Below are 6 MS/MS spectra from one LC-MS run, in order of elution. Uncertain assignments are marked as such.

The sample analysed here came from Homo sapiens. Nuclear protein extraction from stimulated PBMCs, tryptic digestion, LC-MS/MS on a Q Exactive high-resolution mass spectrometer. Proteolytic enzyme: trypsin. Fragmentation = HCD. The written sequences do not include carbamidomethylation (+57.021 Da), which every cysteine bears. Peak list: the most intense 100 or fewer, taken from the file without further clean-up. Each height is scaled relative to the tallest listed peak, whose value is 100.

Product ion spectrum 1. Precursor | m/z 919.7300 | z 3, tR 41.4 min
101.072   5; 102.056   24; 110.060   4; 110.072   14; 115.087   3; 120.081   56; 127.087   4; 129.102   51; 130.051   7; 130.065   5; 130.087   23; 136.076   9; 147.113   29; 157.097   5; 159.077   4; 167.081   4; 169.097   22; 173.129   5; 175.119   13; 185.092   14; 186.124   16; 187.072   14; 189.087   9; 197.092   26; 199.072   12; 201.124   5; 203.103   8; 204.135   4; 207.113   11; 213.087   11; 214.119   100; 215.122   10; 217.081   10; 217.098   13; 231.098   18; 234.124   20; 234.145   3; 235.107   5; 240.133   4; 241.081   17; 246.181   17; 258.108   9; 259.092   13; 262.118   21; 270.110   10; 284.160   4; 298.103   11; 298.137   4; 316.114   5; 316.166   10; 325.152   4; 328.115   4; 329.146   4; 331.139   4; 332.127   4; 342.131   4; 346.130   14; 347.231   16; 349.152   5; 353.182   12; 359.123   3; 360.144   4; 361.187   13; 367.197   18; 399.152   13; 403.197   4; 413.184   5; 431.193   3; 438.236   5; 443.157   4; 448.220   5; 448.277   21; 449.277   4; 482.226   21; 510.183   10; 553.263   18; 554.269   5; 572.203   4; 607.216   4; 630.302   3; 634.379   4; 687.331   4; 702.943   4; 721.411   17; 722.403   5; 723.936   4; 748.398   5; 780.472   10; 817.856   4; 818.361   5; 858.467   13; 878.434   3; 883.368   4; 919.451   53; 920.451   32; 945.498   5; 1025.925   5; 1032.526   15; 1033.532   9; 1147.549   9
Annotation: 147.113 (y1+ +K) | 246.181 (y2+ +V) | 347.231 (y3+ +T) | 448.277 (y4+ +T) | 634.379 (y6+ +SV) | 721.411 (y7+ +S) | 858.467 (y8+ +H) | 945.498 (y9+ +S) | 1032.526 (y10+ +S) | 1147.549 (y11+ +D) | 817.856 (y15++) | 1025.925 (y19++) | 214.119 (b2+ +VN) | 361.187 (b3+ +F) | 448.220 (b4+ +S) | 129.102 (y1-H2O+) | 130.087 (y1-NH3+) | 197.092 (b2-NH3+) | 431.193 (b4-NH3+) | 186.124 (a2+) | 298.103 (int. EEG-H2O) | 316.114 (int. EEG) | 331.139 (int. NFS-H2O) | 349.152 (int. NFS) | 359.123 (int. DDQ) | 101.072 (Imm-Q) | 102.056 (Imm-E) | 110.072 (Imm-H) | 120.081 (Imm-F) | 215.122 (b2+ isotope) | 449.277 (y4+ isotope) | 818.361 (y15++ isotope) | 1033.532 (y10+ isotope)
Likeliest peptide: VNFSEEGETEEDDQDSSHSSVTTVK with an M+1 precursor (90%)
Monoisotopic mass: 2755.1580 Da

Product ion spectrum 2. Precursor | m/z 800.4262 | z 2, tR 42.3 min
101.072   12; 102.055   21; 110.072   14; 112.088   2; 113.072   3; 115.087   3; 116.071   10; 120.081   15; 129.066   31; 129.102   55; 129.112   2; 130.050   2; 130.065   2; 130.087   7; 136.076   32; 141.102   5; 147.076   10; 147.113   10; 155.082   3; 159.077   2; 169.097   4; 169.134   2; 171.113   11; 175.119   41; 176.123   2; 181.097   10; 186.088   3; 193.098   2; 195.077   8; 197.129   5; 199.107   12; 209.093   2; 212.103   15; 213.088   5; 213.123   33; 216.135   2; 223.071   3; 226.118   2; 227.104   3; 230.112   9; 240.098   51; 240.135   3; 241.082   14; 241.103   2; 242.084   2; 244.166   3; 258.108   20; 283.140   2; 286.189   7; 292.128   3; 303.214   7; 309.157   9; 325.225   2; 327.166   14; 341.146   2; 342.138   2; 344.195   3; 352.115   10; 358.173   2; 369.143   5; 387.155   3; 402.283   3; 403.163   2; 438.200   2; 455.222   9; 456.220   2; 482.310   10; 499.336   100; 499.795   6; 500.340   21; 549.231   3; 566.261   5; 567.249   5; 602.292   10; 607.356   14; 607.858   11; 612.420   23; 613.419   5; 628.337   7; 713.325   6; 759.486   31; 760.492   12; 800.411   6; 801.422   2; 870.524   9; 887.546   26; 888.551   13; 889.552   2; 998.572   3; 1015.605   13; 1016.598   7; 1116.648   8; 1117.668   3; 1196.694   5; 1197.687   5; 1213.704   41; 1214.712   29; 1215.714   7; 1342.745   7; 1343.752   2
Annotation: 175.119 (y1+ +R) | 303.214 (y2+ +K) | 402.283 (y3+ +V) | 499.336 (y4+ +P) | 612.420 (y5+ +I) | 759.486 (y6+ +F) | 887.546 (y7+ +Q) | 1015.605 (y8+ +Q) | 1116.648 (y9+ +T) | 1213.704 (y10+ +P) | 607.356 (y10++) | 1342.745 (y11+ +E) | 258.108 (b2+ +EQ) | 387.155 (b3+ +E) | 286.189 (y2-NH3+) | 482.310 (y4-NH3+) | 870.524 (y7-NH3+) | 998.572 (y8-NH3+) | 499.795 (y8-NH3++) | 240.098 (b2-H2O+) | 241.082 (b2-NH3+) | 369.143 (b3-H2O+) | 102.055 (a1+) | 230.112 (a2+) | 169.134 (int. PV-CO) | 171.113 (int. PT-CO) | 181.097 (int. PT-H2O) | 197.129 (int. PV) | 199.107 (int. PT) | 209.093 (int. EP-H2O) | 227.104 (int. EP) | 309.157 (int. PTQ-H2O) | 325.225 (int. PVK) | 327.166 (int. PTQ) | 358.173 (int. TQQ) | 455.222 (int. PTQQ) | 602.292 (int. PTQQF) | 101.072 (Imm-Q) | 112.088 (Imm-R-NH3) | 120.081 (Imm-F) | 176.123 (y1+ isotope) | 241.103 (b2-H2O+ isotope) | 242.084 (b2-NH3+ isotope) | 500.340 (y4+ isotope) | 607.858 (y10++ isotope) | 613.419 (y5+ isotope) | 760.492 (y6+ isotope) | 888.551 (y7+ isotope) | 889.552 (y7+ 2nd isotope) | 1214.712 (y10+ isotope) | 1215.714 (y10+ 2nd isotope) | 1343.752 (y11+ isotope)
Likeliest peptide: EQEPTQQFIPVKR (99%)
Monoisotopic mass: 1598.8417 Da
Precursor error: -2.4 ppm

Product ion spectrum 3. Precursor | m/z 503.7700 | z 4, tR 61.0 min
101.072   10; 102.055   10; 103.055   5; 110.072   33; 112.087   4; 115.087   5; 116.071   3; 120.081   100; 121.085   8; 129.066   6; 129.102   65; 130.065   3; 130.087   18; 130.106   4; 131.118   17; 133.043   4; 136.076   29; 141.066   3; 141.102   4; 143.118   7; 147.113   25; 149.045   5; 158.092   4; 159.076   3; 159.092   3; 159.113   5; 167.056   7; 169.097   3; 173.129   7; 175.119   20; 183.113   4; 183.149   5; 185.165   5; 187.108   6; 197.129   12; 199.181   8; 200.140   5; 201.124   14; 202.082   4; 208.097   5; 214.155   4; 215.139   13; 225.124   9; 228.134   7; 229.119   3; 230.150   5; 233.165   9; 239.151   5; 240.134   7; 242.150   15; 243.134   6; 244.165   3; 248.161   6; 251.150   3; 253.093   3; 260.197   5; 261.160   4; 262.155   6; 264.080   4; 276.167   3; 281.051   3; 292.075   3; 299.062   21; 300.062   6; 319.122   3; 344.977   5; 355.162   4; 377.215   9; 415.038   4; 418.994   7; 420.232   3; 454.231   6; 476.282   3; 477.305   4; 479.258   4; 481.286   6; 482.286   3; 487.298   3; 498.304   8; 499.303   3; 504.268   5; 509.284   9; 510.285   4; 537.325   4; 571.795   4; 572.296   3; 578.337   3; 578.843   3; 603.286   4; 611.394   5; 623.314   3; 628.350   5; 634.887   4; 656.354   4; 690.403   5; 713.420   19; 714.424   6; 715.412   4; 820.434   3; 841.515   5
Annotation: 147.113 (y1+ +K) | 248.161 (y2+ +T) | 477.305 (y4+ +TK) | 239.151 (y4++) | 820.434 (y7+ +DLD) | 479.258 (y8++ +H) | 571.795 (y10++ +GQ) | 628.350 (y17+++) | 243.134 (b2+ +EL) | 129.102 (y1-H2O+) | 130.087 (y1-NH3+) | 230.150 (y2-H2O+) | 116.071 (y2-NH3++) | 225.124 (b2-H2O+) | 102.055 (a1+) | 215.139 (a2+) | 101.072 (Imm-Q) | 110.072 (Imm-H) | 130.106 (y1-H2O+ isotope) | 572.296 (y10++ isotope)
Likeliest peptide: ELILSSNIGQHDLDTKTK (90%)
Monoisotopic mass: 2011.0586 Da
Precursor error: -3.8 ppm

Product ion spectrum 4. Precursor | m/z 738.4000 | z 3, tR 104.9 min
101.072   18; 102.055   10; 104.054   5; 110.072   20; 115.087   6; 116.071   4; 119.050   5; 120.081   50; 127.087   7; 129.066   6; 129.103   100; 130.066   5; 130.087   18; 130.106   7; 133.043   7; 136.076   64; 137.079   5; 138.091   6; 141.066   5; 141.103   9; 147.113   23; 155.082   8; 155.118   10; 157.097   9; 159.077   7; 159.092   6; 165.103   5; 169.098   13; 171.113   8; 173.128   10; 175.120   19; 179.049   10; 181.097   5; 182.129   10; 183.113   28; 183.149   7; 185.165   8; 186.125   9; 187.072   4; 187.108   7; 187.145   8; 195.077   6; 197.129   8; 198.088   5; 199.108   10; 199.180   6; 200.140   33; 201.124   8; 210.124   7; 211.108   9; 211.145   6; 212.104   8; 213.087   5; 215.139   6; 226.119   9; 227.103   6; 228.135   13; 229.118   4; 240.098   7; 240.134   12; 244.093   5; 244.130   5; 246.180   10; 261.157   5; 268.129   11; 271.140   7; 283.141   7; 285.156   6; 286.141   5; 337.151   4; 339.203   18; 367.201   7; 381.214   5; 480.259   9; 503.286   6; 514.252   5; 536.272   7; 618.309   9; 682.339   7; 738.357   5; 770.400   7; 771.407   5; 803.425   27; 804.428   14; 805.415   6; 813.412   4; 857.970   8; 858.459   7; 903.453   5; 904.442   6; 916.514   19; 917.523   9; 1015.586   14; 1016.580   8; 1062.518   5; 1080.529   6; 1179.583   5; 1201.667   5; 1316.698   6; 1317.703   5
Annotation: 147.113 (y1+ +K) | 246.180 (y2+ +V) | 503.286 (y4+ +QE) | 618.309 (y5+ +D) | 803.425 (y7+ +GK) | 916.514 (y8+ +I) | 1015.586 (y9+ +V) | 1201.667 (y11+ +SV) | 1316.698 (y12+ +D) | 857.970 (y16++) | 228.135 (b2+ +QV) | 285.156 (b3+ +G) | 129.103 (y1-H2O+) | 130.087 (y1-NH3+) | 210.124 (b2-H2O+) | 211.108 (b2-NH3+) | 268.129 (b3-NH3+) | 367.201 (b4-NH3+) | 480.259 (b5-H2O+) | 1080.529 (b11-H2O+) | 1179.583 (b12-H2O+) | 101.072 (a1+) | 200.140 (a2+) | 271.140 (int. GVN) | 286.141 (int. PTS) | 514.252 (int. PTSID) | 102.055 (Imm-E) | 130.106 (y1-H2O+ isotope) | 804.428 (y7+ isotope) | 917.523 (y8+ isotope) | 1317.703 (y12+ isotope)
Likeliest peptide: QVGVNPTSIDSVVIGKDQEVK with an M+1 precursor (90%)
Monoisotopic mass: 2211.1747 Da

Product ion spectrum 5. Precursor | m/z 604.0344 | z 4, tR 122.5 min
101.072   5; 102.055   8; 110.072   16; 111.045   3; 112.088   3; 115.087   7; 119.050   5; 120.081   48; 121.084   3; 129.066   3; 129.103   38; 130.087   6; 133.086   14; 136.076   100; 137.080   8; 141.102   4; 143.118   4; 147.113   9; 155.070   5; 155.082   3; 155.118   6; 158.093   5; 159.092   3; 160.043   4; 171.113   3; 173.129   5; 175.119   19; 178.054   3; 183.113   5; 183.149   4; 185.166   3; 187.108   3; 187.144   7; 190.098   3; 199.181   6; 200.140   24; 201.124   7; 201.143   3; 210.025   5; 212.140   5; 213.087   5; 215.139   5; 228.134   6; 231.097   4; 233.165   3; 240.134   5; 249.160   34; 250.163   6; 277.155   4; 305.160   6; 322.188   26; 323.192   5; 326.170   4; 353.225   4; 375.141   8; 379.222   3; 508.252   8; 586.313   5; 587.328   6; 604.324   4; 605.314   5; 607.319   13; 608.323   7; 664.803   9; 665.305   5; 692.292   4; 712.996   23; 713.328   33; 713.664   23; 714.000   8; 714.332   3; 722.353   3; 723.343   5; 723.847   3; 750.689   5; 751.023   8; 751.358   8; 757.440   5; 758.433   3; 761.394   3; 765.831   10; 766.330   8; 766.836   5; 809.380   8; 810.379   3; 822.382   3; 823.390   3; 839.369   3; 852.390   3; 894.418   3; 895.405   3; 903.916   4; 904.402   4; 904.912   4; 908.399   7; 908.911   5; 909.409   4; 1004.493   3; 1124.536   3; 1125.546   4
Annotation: 175.119 (y1+ +R) | 322.188 (y2+ +F) | 508.252 (y4+ +GE) | 607.319 (y5+ +V) | 722.353 (y6+ +D) | 809.380 (y7+ +S) | 723.343 (y12++) | 852.390 (y14++ +EE) | 712.996 (y17+++ +YNR) | 1125.546 (y18++ +I) | 750.689 (y18+++) | 277.155 (b2+ +YI) | 903.916 (b14++) | 158.093 (y1-NH3+) | 305.160 (y2-NH3+) | 822.382 (b6-NH3+) | 249.160 (a2+) | 102.055 (Imm-E) | 112.088 (Imm-R-NH3) | 120.081 (Imm-F) | 136.076 (Imm-Y) | 121.084 (Imm-F isotope) | 137.080 (Imm-Y isotope) | 250.163 (a2+ isotope) | 323.192 (y2+ isotope) | 608.323 (y5+ isotope) | 713.328 (y17+++ isotope) | 713.664 (y17+++ 2nd isotope) | 714.000 (y17+++ 3rd isotope) | 723.847 (y12++ isotope) | 751.023 (y18+++ isotope) | 751.358 (y18+++ 2nd isotope) | 810.379 (y7+ isotope) | 823.390 (b6-NH3+ isotope)
Likeliest peptide: YIYNREEFARFDSDVGEFR (99%)
Monoisotopic mass: 2412.1135 Da
Precursor error: -2.1 ppm

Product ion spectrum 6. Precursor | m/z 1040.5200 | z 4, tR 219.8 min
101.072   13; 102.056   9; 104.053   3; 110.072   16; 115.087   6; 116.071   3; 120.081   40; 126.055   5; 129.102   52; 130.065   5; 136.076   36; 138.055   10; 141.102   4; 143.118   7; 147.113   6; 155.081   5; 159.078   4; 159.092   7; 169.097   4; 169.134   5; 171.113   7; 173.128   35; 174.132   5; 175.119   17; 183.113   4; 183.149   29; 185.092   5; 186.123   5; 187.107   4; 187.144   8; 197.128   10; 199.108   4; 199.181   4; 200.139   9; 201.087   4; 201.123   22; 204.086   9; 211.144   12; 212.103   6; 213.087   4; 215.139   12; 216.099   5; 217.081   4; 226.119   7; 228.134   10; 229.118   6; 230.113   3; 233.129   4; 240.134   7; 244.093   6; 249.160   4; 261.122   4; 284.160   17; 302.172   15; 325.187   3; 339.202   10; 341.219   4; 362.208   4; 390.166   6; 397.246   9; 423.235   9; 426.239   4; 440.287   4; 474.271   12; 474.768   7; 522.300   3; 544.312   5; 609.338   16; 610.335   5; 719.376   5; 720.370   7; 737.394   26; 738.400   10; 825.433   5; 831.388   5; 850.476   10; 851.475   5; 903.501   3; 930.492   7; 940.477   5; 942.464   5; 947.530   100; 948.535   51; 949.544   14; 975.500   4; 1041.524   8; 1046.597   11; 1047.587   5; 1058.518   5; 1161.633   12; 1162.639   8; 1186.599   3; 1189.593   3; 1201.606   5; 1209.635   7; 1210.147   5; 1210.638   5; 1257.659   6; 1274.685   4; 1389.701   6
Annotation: 175.119 (y1+ +R) | 423.235 (y3+ +FT) | 522.300 (y4+ +V) | 609.338 (y5+ +S) | 737.394 (y6+ +Q) | 850.476 (y7+ +I) | 947.530 (y8+ +P) | 474.271 (y8++) | 1046.597 (y9+ +V) | 1161.633 (y10+ +D) | 201.123 (b2+ +SI) | 302.172 (b3+ +T) | 719.376 (y6-H2O+) | 720.370 (y6-NH3+) | 930.492 (y8-NH3+) | 183.113 (b2-H2O+) | 284.160 (b3-H2O+) | 397.246 (b4-H2O+) | 544.312 (b5-H2O+) | 173.128 (a2+) | 169.097 (int. SV-H2O) | 169.134 (int. VP-CO) | 183.149 (int. PI-CO) | 187.107 (int. SV) | 187.144 (int. IT-CO) | 197.128 (int. VP) | 200.139 (int. VQ-CO) | 201.087 (int. AE) | 211.144 (int. PI) | 215.139 (int. IT) | 216.099 (int. QS) | 228.134 (int. VQ) | 229.118 (int. ID) | 244.093 (int. EN) | 339.202 (int. PIQ) | 362.208 (int. TLF) | 101.072 (Imm-Q) | 102.056 (Imm-E) | 104.053 (Imm-M) | 120.081 (Imm-F) | 136.076 (Imm-Y) | 174.132 (a2+ isotope) | 474.768 (y8++ isotope) | 738.400 (y6+ isotope) | 851.475 (y7+ isotope) | 948.535 (y8+ isotope) | 949.544 (y8+ 2nd isotope) | 1162.639 (y10+ isotope)
Likeliest peptide: SITLFVQEDRAQLYIDCEKMENAELDVPIQSVFTR with an M+1 precursor (50%); alternatively SITLFVQEDRAQ(+0.98)LYIDCEKMENAELDVPIQSVFTR (20%); alternatively SITLFVQ(+0.98)EDRAQLYIDCEKMENAELDVPIQSVFTR (15%)